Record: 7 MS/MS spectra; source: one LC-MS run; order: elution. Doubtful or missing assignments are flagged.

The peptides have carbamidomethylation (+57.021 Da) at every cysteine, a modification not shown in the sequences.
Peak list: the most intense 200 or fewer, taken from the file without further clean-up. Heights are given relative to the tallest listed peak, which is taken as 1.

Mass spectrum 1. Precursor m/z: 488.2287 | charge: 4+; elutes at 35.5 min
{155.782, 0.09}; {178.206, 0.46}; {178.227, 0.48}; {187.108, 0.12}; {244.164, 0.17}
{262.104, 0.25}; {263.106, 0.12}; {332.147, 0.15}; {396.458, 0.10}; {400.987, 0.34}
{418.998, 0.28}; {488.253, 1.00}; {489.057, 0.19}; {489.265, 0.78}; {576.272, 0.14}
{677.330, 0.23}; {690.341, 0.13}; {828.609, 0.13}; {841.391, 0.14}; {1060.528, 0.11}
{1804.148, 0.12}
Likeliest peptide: HGK[GG]NCTAGAVYTYHEK (60%)
Ions assigned:
576.272 → y4
677.330 → y5

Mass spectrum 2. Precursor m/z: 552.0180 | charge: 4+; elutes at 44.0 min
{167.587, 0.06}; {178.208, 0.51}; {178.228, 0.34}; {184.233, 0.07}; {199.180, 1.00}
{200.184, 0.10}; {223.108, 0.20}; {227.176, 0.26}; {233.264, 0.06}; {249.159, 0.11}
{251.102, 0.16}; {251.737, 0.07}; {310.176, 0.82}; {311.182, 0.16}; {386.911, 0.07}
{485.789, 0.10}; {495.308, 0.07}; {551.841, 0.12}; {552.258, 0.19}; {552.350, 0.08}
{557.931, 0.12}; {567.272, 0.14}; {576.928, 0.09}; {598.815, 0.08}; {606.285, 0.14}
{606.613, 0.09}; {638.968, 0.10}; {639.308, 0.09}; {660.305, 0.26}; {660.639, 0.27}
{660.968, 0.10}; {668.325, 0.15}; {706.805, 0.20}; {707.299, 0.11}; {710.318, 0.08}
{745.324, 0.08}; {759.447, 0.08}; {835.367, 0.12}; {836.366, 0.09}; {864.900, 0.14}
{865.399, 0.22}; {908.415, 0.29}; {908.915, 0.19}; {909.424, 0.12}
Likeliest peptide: LIYSGKQM[Oxidation]NDEK[GG]TAADYK (55%) / LIYSGK[GG]QM[Oxidation]NDEKTAADYK (35%)
The doubt is over which residue is modified.
Protein: Ubiquitin-like protein NEDD8 (NEDD8, Q15843); Residues: 43-60
Ions assigned (best match):
199.180 → a2
200.184 → a2 13C
223.108 → internal-YS-CO
227.176 → b2
251.102 → internal-YS
310.176 → y2
311.182 → y2 13C
557.931 → y13+++
567.272 → y5
576.928 → y14+++
660.305 → y16+++
660.639 → y16+++ 13C
660.968 → y16+++ 13C2
668.325 → y6
864.900 → y14++
865.399 → y14++ 13C
908.415 → y15++
908.915 → y15++ 13C
909.424 → y15++ 13C2

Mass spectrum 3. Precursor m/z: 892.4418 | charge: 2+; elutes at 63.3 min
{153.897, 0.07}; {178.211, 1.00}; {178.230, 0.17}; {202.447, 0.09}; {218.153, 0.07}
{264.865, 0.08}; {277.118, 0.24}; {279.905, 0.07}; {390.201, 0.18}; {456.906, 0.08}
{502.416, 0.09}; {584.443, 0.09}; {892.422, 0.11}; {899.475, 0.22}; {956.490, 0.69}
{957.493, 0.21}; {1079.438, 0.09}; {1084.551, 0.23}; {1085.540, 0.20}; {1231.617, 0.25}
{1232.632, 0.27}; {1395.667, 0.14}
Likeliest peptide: FELYFQGPSSNK[GG]PR (90%)
Protein: DNA replication licensing factor MCM7 (MCM7, P33993); Residues: 134-147; Order not fixed by the main ion series: F1-E2, P8-R14
Ions assigned:
277.118 → b2
390.201 → b3
899.475 → y7
956.490 → y8
957.493 → y8 13C
1084.551 → y9
1231.617 → y10

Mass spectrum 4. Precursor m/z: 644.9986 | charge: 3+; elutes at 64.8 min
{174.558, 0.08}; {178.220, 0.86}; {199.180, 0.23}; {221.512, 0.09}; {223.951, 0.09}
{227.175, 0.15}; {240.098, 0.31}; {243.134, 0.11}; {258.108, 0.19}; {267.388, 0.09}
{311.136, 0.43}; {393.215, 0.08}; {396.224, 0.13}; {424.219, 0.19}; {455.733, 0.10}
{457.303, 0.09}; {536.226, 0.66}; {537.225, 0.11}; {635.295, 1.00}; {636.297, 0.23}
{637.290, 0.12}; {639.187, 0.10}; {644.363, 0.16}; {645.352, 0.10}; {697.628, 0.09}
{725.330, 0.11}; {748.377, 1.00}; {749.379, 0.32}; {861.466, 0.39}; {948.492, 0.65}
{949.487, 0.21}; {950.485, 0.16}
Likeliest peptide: EQALEATK[GG]SLLVCNSR (90%)
Protein: Rhotekin (RTKN, Q9BST9); Residues: 66-81; Order not fixed by the main ion series: E1-Q2, A3-K8, C13-R16
Ions assigned:
199.180 → internal-LL-CO
227.175 → internal-LL
240.098 → b2-H2O
243.134 → internal-LE
258.108 → b2
311.136 → b3-H2O
424.219 → b4-H2O
536.226 → y4
537.225 → y4 13C
635.295 → y5
636.297 → y5 13C
748.377 → y6
749.379 → y6 13C
861.466 → y7
948.492 → y8
949.487 → y8 13C
950.485 → y8 13C2

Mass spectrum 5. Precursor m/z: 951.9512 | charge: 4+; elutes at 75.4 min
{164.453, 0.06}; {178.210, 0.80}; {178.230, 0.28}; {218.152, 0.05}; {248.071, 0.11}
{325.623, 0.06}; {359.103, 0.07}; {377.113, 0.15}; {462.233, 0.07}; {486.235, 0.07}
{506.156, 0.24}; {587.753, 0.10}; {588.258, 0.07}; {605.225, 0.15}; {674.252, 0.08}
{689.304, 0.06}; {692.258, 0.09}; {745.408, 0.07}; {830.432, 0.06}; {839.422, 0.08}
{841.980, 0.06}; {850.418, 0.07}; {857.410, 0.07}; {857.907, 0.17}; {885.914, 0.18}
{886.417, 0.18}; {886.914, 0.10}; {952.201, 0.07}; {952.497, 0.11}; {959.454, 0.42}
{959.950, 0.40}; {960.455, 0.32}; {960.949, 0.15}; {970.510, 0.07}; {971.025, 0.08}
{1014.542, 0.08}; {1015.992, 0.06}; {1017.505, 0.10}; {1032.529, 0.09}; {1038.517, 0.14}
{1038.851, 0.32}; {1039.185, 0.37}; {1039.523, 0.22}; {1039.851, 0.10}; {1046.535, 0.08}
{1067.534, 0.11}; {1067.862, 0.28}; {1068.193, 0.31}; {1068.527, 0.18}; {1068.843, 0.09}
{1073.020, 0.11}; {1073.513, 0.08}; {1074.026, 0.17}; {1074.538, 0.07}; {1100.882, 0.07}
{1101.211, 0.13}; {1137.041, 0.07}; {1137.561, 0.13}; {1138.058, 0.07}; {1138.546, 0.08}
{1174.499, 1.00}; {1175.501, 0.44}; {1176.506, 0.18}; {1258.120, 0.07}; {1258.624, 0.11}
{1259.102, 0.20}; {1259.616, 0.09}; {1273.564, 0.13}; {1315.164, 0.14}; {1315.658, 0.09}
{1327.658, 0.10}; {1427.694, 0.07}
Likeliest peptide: CSEEVSPM[Oxidation]QLIK[GG]QNIFGPSQKVPGGEQEDAESR (90%)
Protein: E3 ubiquitin-protein ligase RNF213 (RNF213, Q63HN8); Residues: 3008-3040; Order not fixed by the main ion series: C1-S2, P7-I11, P18-K21, P23-D29, A30-R33
Ions assigned:
248.071 → b2
359.103 → b3-H2O
377.113 → b3
462.233 → y4
486.235 → internal-PM[Oxidation]QL
506.156 → b4
587.753 → y11++
588.258 → y11++ 13C
605.225 → b5
674.252 → b6-H2O
692.258 → b6
857.410 → y16++
885.914 → y17++
886.417 → y17++ 13C
886.914 → y17++ 13C2
959.454 → y18++
959.950 → y18++ 13C
960.455 → y18++ 13C2
960.949 → y18++ 13C3
1015.992 → y19++
1038.517 → y27+++
1038.851 → y27+++ 13C
1039.185 → y27+++ 13C2
1039.523 → y27+++ 13C3
1067.534 → y28+++
1067.862 → y28+++ 13C
1068.193 → y28+++ 13C2
1068.527 → y28+++ 13C3
1073.020 → y20++
1073.513 → y20++ 13C
1137.041 → y21++
1174.499 → y11
1175.501 → y11 13C
1176.506 → y11 13C2
1258.120 → y22++
1258.624 → y22++ 13C
1273.564 → y12

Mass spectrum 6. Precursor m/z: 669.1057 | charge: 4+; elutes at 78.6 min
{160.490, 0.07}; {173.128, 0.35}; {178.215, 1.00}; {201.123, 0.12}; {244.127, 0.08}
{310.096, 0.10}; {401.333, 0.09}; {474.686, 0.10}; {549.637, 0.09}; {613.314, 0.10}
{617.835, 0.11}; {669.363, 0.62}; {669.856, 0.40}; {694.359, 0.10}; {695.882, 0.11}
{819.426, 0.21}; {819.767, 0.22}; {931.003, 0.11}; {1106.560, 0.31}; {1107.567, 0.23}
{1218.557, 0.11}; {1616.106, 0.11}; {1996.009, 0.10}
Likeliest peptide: SLQDLQQK[GG]DIGVKPEFSFNIPR (60%)
Ions assigned:
173.128 → a2
201.123 → b2
617.835 → y10++
695.882 → y12++
931.003 → y15++
1106.560 → y9
1107.567 → y9 13C

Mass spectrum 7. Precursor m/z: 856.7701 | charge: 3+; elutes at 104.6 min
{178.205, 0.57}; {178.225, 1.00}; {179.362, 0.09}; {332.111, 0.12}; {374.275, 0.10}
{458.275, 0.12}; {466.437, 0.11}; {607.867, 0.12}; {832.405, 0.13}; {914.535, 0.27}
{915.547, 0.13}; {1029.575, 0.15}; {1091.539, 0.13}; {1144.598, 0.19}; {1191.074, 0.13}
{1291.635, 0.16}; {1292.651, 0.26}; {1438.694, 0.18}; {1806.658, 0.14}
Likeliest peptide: GLSEDVSISK[GG]FFDDPMLLELAK (60%)
Ions assigned:
832.405 → y13-NH3++
914.535 → y8
1029.575 → y9
1091.539 → y18++
1144.598 → y10
1191.074 → y20-NH3++
1291.635 → y11

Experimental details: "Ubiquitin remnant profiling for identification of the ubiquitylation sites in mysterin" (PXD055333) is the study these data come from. Taxonomy: Homo sapiens. The study maps ubiquitylation sites in the ubiquitin ligase mysterin by ubiquitin remnant (K-ε-GG) profiling. HEK293T cells transiently expressed FLAG-tagged wild-type mysterin or its RING finger, RZ finger, ATPase, or combined mutants, or an empty mock control, each in duplicate. The sample: strain: HEK293T; material: cells; genotype: mysterin wild type overexpression; extract: K-ε-GG ubiquitin remnant peptide enrichment. Digestion: trypsin. MS2 spectra: HCD, acquired on Orbitrap Fusion Lumos.